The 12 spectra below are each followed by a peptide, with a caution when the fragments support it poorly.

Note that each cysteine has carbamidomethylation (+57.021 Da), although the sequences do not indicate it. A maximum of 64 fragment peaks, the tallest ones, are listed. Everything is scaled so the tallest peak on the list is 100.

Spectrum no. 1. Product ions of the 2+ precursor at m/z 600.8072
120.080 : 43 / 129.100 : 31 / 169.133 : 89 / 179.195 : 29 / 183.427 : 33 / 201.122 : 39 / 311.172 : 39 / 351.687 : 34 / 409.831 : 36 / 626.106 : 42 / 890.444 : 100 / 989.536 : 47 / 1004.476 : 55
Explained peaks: nothing assigned
Assignment: no peptide assigned

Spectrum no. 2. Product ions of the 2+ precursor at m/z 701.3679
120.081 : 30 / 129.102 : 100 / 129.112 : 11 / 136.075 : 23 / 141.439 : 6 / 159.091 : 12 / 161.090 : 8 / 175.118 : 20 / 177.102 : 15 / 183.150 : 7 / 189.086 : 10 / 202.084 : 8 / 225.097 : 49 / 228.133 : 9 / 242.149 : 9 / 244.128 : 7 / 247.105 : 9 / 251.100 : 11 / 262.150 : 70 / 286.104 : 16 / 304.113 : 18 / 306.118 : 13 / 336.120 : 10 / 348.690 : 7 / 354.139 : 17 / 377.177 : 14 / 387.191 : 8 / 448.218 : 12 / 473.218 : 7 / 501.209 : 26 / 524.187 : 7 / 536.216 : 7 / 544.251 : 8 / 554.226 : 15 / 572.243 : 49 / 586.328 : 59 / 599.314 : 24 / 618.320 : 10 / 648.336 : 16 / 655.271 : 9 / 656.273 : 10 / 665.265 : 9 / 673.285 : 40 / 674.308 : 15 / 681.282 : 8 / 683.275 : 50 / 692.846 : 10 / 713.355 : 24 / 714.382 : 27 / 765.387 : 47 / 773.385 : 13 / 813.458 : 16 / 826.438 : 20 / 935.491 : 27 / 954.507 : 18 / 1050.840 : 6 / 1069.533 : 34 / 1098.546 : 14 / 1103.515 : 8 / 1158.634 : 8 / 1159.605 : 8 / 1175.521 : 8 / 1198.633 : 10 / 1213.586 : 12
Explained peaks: nothing assigned
Assignment: unidentified

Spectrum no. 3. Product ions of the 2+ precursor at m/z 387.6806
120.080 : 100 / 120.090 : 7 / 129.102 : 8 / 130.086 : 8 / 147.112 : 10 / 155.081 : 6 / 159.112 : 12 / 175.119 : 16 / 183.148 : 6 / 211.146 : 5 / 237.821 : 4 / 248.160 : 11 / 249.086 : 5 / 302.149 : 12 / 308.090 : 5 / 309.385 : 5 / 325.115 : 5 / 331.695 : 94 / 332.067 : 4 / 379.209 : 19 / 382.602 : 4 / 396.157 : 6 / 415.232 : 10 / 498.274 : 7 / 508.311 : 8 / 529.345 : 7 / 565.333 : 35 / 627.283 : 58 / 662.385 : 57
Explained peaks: nothing assigned
Assignment: no peptide assigned

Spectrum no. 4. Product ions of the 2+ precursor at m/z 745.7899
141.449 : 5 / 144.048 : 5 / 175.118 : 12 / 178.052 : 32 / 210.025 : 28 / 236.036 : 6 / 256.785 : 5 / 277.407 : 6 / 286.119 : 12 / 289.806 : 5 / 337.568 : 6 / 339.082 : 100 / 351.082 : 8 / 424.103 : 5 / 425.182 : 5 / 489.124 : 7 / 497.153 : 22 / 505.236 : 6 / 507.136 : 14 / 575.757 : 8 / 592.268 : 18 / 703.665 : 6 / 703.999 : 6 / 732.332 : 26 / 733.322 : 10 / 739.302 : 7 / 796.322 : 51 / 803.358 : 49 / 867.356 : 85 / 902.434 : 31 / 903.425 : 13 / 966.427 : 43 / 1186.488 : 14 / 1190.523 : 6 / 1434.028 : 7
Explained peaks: nothing assigned
Assignment: unassigned

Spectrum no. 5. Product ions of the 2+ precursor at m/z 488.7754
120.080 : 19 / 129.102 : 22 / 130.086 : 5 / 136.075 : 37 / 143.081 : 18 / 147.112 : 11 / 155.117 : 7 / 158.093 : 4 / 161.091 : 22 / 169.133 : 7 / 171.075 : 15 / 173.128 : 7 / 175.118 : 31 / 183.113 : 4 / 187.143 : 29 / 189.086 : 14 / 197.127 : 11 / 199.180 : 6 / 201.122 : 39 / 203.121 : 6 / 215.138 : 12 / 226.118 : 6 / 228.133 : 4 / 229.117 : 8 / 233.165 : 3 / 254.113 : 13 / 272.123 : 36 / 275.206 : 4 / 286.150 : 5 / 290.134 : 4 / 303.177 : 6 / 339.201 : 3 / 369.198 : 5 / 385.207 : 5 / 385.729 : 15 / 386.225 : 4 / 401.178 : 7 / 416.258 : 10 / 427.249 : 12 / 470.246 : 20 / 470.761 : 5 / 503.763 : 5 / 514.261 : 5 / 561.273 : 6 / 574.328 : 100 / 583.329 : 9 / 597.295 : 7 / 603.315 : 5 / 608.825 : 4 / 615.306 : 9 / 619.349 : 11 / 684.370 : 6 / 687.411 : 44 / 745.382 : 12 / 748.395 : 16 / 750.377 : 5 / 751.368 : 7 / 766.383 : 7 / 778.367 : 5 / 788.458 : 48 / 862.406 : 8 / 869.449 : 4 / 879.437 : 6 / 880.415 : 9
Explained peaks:
* 175.118 = y1 +R
* 303.177 = y2 +Q
* 416.258 = y3 +L
* 574.328 = y5 +SA
* 687.411 = y6 +L
* 788.458 = y7 +T
* 189.086 = b2 +ST
* 290.134 = b3 +T
* 158.093 = y1-NH3
* 286.150 = y2-NH3
* 385.729 = y7-H2O^2+
* 171.075 = b2-H2O
* 272.123 = b3-H2O
* 385.207 = b4-H2O
* 161.091 = a2
* 173.128 = internal LS-CO
* 183.113 = internal LS-H2O
* 187.143 = internal TL-CO
* 197.127 = internal TL-H2O
* 201.122 = internal LS
* 215.138 = internal TL
Assignment: STTLSALQR [fairly confident]
Modifications: none
Calculated mass: 975.5349 Da
Precursor error: +1.4 ppm
Intensity explained: 55%
Bonds covered: 6 of 8
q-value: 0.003

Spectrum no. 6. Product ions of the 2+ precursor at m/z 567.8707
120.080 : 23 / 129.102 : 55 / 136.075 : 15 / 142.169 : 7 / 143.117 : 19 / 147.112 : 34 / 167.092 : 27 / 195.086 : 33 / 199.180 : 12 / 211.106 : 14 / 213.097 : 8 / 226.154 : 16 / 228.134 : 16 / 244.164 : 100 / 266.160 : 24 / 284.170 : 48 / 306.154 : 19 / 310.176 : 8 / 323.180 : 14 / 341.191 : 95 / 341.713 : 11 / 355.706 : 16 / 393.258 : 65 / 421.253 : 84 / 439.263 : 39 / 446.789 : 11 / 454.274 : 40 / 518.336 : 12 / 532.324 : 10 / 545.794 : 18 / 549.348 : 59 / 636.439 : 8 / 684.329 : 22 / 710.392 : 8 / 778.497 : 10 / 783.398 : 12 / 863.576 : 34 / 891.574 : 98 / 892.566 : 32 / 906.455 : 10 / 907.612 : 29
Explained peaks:
* 147.112 = y1 +K
* 244.164 = y2 +P
* 907.612 = y8
* 518.336 = y9^2+ +Q
* 228.134 = b2 +VQ
* 778.497 = b7
* 891.574 = b8 +L
* 129.102 = y1-H2O
* 226.154 = y2-H2O
* 211.106 = b2-NH3
* 863.576 = a8
Assignment: VQALRPLLPK [leaning]

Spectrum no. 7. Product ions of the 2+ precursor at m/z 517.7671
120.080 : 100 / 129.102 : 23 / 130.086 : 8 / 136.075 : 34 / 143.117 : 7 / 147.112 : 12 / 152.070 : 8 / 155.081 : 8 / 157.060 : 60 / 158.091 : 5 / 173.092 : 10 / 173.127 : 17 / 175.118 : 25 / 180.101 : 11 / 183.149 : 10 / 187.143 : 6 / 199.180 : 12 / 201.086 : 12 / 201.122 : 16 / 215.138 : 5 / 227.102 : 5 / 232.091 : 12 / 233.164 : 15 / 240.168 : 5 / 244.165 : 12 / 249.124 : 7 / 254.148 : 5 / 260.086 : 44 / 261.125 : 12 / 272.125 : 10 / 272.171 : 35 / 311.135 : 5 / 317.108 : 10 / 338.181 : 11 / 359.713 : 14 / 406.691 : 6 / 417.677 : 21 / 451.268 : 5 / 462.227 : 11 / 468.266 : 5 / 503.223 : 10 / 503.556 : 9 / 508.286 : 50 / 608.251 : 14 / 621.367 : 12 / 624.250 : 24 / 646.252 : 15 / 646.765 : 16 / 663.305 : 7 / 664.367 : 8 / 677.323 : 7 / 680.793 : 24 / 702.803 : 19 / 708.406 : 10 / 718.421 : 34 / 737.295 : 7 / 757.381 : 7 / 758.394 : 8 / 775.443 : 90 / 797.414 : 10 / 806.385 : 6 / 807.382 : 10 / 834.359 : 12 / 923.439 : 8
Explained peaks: nothing assigned
Assignment: no reliable match

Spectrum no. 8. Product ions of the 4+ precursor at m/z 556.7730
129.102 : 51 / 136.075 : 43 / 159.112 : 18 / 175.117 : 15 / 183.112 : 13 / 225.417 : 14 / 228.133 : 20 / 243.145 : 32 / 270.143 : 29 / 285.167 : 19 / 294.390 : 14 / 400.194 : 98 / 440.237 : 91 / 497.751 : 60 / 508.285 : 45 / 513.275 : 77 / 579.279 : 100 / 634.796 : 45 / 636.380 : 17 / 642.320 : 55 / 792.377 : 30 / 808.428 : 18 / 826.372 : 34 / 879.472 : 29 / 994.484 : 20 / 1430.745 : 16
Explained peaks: nothing assigned
Assignment: unknown

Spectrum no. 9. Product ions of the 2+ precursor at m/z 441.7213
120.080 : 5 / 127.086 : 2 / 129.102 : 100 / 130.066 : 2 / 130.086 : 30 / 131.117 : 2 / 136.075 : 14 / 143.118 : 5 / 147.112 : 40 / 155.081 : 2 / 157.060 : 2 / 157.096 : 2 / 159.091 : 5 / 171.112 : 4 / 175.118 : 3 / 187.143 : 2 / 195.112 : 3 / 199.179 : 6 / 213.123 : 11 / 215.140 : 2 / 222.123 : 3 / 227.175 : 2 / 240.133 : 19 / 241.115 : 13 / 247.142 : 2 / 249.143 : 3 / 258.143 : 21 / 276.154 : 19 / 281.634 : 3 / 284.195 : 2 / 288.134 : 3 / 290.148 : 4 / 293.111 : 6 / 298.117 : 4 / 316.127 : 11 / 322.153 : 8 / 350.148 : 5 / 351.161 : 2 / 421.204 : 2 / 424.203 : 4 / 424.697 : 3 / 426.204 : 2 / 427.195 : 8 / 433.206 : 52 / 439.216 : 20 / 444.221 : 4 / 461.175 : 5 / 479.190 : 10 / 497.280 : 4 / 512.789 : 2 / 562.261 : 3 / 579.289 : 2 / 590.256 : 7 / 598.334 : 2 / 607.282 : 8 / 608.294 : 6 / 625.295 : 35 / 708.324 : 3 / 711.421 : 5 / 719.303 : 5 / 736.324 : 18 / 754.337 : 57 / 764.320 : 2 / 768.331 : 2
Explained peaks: nothing assigned
Assignment: unknown

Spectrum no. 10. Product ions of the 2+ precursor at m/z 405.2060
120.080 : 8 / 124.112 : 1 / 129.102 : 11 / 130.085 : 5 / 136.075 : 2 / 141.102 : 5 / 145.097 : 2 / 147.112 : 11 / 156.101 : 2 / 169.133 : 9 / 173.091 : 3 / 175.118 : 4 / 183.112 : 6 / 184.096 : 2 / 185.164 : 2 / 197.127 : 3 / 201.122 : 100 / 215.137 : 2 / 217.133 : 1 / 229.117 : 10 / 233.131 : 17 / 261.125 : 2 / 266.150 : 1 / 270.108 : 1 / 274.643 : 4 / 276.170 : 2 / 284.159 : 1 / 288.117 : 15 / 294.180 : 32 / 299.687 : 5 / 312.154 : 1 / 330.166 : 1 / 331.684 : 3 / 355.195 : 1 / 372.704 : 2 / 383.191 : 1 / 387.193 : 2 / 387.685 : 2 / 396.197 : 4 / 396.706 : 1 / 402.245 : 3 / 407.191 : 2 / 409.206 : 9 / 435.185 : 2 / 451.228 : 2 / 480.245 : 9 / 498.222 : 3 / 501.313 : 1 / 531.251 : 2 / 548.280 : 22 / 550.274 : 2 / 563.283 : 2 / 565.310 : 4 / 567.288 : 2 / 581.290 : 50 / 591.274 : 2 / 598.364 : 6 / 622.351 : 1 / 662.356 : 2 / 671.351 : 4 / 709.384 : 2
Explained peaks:
* 147.112 = y1 +K
* 294.180 = y2 +F
* 409.206 = y3 +D
* 480.245 = y4 +A
* 581.290 = y5 +T
* 229.117 = b2 +DL
* 330.166 = b3 +T
* 129.102 = y1-H2O
* 130.085 = y1-NH3
* 276.170 = y2-H2O
* 563.283 = y5-H2O
* 312.154 = b3-H2O
* 383.191 = b4-H2O
* 498.222 = b5-H2O
* 201.122 = a2
* 396.197 = precursor-H2O^2+
* 145.097 = internal TA-CO
* 173.091 = internal TA
* 197.127 = internal LT-H2O
* 215.137 = internal LT
* 270.108 = internal TAD-H2O
* 288.117 = internal TAD
* 435.185 = internal TADF
* 120.080 = imm. F
Assignment: DLTADFK [fairly confident]
Modifications: none
Calculated mass: 808.3967 Da
Precursor error: +0.9 ppm
Intensity explained: 69%
Bonds covered: 5 of 6
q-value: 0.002

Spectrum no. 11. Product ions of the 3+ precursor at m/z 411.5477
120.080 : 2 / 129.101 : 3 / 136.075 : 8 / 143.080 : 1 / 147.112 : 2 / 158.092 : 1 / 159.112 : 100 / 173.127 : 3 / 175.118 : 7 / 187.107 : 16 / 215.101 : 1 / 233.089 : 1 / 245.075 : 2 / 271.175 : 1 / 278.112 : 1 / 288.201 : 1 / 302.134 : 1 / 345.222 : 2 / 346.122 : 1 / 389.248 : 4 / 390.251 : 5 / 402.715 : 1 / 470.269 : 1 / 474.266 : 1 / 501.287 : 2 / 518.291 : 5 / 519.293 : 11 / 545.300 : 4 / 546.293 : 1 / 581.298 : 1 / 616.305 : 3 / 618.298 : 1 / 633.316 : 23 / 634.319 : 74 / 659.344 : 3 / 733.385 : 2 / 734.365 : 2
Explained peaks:
* 147.112 = y1 +K
* 581.298 = y10^2+
* 143.080 = b2 +AA
* 129.101 = y1-H2O
Assignment: AALDKCDAQIK [tentative]

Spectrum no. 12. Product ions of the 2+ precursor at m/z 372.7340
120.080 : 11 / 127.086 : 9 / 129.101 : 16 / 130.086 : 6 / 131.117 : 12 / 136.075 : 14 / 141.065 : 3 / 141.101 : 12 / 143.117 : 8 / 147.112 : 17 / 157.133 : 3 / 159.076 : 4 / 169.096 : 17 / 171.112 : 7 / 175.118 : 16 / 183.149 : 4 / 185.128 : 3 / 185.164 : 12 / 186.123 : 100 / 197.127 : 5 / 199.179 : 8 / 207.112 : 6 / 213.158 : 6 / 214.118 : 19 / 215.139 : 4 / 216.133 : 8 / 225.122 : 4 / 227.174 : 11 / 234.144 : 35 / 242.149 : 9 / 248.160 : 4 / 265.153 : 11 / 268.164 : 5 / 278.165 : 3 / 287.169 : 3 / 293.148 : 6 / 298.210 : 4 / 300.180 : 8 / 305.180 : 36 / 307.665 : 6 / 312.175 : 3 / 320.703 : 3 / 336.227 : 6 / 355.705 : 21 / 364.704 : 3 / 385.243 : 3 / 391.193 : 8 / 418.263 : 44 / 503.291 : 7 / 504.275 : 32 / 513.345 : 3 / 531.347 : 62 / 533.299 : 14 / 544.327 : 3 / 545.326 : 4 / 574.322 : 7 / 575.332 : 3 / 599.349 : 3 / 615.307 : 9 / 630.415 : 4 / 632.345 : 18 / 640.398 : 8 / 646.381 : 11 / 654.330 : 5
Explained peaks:
* 147.112 = y1 +K
* 234.144 = y2 +S
* 305.180 = y3 +A
* 418.263 = y4 +L
* 531.347 = y5 +I
* 630.415 = y6 +V
* 214.118 = b2 +NV
* 129.101 = y1-H2O
* 130.086 = y1-NH3
* 216.133 = y2-H2O
* 287.169 = y3-H2O
* 186.123 = a2
* 141.065 = internal AS-H2O
* 157.133 = internal LA-CO
* 159.076 = internal AS
* 185.128 = internal LA
* 185.164 = internal VI-CO
* 199.179 = internal IL-CO
* 213.158 = internal VI
* 227.174 = internal IL
* 298.210 = internal ILA
* 385.243 = internal ILAS
Assignment: NVILASK [fairly confident]
Modifications: none
Calculated mass: 743.4541 Da
Precursor error: -0.9 ppm
Intensity explained: 54%
Bonds covered: 6 of 6
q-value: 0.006

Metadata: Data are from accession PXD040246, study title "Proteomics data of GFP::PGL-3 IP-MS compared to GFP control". Derived from Caenorhabditis elegans. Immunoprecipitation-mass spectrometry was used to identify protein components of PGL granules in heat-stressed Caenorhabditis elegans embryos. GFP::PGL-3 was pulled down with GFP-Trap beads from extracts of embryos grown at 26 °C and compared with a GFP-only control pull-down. Sample details: material: embryos; treatment: heat stress (26 °C); extract: GFP-Trap immunoprecipitation. enzyme=trypsin. These are HCD spectra acquired on Orbitrap Exploris 480.